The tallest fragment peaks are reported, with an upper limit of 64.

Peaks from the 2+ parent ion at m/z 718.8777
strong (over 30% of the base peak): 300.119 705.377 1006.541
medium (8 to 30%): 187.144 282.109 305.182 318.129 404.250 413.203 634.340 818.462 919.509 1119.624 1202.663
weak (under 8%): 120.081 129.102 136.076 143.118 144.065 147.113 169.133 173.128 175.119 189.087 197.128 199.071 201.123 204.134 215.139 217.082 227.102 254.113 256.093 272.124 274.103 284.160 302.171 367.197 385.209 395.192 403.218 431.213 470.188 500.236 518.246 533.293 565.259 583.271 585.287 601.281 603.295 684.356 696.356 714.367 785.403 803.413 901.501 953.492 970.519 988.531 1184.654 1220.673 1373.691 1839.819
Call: DTTISTLATEVTGK (prob. 99%)
Modified residues: none | Calculated monoisotopic mass: 1435.7406 Da | Mass error: +0.2 ppm
What each peak is:
y10	1006.54
b3-H2O	300.12
y7	705.38
y9	919.51
y8	818.46
y11	1119.62
b4-H2O	413.20
y6	634.34
b3	318.13
int TI-CO	187.14
y3	305.18
y12-H2O	1202.66
y4	404.25
y10-H2O	988.53
a2	189.09
y12	1220.67
b2-H2O	199.07
int IS	201.12
int IS-CO	173.13
b2	217.08
y2	204.13
y5	533.29
int TI	215.14
b4	431.21
y1-H2O	129.10
y1	147.11
a4	403.22
int TIS	302.17
int TIS-H2O	284.16
b5	518.25
y9-H2O	901.50
int TI-H2O	197.13
b5-H2O	500.24
b6-H2O	601.28
b8-H2O	785.40
b8	803.41
b7-H2O	714.37

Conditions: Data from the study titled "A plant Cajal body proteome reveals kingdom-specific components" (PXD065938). Taxonomy: Nicotiana benthamiana. Proteolytic enzyme: trypsin. Fragment peaks have been charge-reduced to 1+ wherever their charge could be determined.